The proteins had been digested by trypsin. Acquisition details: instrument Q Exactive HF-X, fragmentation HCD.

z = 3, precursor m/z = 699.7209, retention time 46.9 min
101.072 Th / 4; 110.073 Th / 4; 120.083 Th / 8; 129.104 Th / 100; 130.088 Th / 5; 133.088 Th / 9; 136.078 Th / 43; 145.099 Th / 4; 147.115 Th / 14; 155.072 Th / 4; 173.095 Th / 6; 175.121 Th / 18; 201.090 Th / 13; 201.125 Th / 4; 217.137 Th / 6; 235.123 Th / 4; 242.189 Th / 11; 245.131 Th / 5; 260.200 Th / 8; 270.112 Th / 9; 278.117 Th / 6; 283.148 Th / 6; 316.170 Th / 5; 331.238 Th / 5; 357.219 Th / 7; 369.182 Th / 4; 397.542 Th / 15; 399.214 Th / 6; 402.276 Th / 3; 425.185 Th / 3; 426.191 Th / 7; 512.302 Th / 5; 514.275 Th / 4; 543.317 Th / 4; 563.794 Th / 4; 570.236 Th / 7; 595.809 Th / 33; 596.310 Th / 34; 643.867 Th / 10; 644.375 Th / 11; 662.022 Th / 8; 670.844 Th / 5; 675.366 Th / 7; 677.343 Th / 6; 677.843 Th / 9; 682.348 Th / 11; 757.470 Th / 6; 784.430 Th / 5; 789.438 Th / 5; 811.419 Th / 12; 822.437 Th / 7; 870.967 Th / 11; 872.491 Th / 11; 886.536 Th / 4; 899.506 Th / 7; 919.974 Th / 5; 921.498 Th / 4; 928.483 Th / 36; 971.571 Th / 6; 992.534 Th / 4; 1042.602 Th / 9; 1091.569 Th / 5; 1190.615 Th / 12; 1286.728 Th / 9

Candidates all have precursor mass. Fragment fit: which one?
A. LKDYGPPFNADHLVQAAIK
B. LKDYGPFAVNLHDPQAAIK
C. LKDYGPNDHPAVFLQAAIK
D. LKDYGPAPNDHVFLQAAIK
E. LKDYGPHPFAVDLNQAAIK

Answer: E

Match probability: 99%
Labelled peaks:
  101.072 immonium Q
  110.073 immonium H
  120.083 immonium F
  129.104 y1-H2O+
  130.088 y1-NH3+
  136.078 immonium Y
  147.115 y1+
  242.189 b2+
  260.200 y2+
  316.170 internal PFA
  331.238 y3+
  357.219 b3+
  402.276 y4+
  563.794 b10++
  643.867 y12++
  644.375 y6+
  662.022 y18+++
  670.844 b12++
  757.470 y7+
  789.438 y15++
  811.419 b7+
  870.967 y16++
  872.491 y8+
  919.974 y17-NH3++
  928.483 y17++
  971.571 y9+
  992.534 y18++
  1042.602 y10+
  1286.728 y12+